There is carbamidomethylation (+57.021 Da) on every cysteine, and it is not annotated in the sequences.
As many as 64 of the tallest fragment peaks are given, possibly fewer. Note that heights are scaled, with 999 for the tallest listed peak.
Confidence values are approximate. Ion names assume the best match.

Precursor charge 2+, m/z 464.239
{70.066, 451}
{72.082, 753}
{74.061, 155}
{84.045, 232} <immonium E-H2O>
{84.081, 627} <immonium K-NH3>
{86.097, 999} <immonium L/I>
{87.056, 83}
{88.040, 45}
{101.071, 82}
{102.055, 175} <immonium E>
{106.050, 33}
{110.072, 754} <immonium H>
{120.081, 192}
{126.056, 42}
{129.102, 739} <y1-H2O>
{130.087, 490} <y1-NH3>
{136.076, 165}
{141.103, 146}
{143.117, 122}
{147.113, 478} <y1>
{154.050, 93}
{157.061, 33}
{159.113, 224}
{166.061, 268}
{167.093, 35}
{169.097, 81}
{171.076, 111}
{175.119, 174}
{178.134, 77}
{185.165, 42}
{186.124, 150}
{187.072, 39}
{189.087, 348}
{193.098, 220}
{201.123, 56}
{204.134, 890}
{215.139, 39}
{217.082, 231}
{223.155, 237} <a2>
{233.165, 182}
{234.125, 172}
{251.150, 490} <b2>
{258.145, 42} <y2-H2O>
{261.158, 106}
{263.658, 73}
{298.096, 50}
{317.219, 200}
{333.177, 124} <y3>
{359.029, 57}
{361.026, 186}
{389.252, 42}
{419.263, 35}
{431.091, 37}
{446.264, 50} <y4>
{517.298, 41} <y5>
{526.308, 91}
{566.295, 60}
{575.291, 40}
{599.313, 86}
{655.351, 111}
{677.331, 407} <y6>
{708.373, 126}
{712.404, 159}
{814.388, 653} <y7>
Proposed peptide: LHCALGEK (confidence 99%)
Bonds covered: 6 of 7
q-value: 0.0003
Species: Mus musculus
Precursor neutral mass: 926.463 Da
Order not shown by the fragments: G6-E7

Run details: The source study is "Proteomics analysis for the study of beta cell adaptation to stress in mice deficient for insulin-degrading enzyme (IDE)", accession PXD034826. The material is from Mus musculus. Recorded for this sample: strain: NOD; material: pancreatic islets. Peptides were generated by digestion with trypsin. Instrument used: timsTOF. These are deconvoluted peaks, so an ion of higher charge, the precursor included, can appear at its 1+ m/z.